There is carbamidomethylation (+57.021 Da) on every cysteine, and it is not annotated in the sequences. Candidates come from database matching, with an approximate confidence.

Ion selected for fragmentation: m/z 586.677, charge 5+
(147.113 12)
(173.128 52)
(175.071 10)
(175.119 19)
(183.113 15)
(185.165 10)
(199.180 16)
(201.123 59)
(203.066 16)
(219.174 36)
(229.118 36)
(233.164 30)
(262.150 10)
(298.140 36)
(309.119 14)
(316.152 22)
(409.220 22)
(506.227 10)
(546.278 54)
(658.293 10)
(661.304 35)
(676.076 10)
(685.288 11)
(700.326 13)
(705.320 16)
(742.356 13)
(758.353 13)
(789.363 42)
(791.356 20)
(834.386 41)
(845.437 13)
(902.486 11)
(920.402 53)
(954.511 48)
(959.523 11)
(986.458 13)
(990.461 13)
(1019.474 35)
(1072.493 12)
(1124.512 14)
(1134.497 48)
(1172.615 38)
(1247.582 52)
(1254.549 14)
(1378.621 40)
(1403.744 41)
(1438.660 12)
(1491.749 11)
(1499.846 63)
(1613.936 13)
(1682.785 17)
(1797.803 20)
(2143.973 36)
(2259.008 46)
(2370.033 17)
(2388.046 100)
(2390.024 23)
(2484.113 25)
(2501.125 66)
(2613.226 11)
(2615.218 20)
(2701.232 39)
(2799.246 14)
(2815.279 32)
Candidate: IDSLLEN[+0.9840]DRQQTHMLDVMQDHFSR 0.90
PTMs: deamidation on N7
Calculated monoisotopic mass: 2928.3494 Da
Matched intensity: 59%
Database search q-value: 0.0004
Species: Homo sapiens
Measured neutral mass: 2928.349 Da
Fragment annotation: 175.119 y1, 262.150 y2, 409.220 y3, 546.278 y4, 661.304 y5, 789.363 y6, 920.402 y7, 1019.474 y8, 1134.497 y9, 1247.582 y10, 1378.621 y11, 758.353 y12^2, 2143.973 y17, 1072.493 y17^2, 2259.008 y18, 2388.046 y19, 2501.125 y20, 834.386 y20^3, 2701.232 y22, 229.118 b2, 316.152 b3, 1682.785 b14, 2370.033 y19-H2O, 2484.113 y20-NH3, 2799.246 y23-NH3, 298.140 b3-H2O, 201.123 a2, 175.071 int DS-CO, 203.066 int DS

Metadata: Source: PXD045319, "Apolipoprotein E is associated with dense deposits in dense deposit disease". Taxonomy: Homo sapiens. Sample details: material: laser-microdissected glomeruli (FFPE kidney biopsy); clinical group: dense deposit disease. Proteins were subjected to digestion with trypsin.